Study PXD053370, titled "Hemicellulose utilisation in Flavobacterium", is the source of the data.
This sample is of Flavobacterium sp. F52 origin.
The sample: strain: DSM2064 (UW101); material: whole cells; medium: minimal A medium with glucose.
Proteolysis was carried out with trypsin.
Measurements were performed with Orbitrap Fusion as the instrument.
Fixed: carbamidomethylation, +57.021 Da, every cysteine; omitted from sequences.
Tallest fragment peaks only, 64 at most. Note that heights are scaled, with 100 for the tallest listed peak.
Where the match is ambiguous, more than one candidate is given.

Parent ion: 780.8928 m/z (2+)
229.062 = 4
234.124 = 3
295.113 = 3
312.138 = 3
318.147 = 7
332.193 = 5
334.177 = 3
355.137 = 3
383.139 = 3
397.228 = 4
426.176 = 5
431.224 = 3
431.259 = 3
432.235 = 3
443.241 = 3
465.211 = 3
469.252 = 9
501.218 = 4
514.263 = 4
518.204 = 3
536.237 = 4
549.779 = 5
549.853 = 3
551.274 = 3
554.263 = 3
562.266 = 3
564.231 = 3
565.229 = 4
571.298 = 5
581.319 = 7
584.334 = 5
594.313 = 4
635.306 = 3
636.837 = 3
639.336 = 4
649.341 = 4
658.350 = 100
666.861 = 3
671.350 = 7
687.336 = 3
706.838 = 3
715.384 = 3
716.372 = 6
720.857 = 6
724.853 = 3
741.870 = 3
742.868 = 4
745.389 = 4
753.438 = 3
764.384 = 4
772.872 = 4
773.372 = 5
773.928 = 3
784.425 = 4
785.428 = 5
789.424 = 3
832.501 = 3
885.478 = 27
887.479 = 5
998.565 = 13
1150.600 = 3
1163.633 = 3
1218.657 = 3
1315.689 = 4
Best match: MNPGYITLTTHNAK
Probability: 0.99
Modifications: none
Intensity explained: 54%
Precursor neutral mass: 1559.771 Da
Residues the ladder does not order: N12-K14
Explained peaks: y(3) at 332.193; y(4) at 469.252; y(6) at 671.350; y(7) at 784.425; y(8) at 885.478; y(8)(2+) at 443.241; y(9) at 998.565; y(10)(2+) at 581.319; y(11) at 1218.657; y(12) at 1315.689; y(12)(2+) at 658.350; y(13)(2+) at 715.384; y(12)-H2O(2+) at 649.341; b(2)-NH3 at 229.062; b(4)-NH3 at 383.139; internal-PGY at 318.147; internal-GYI at 334.177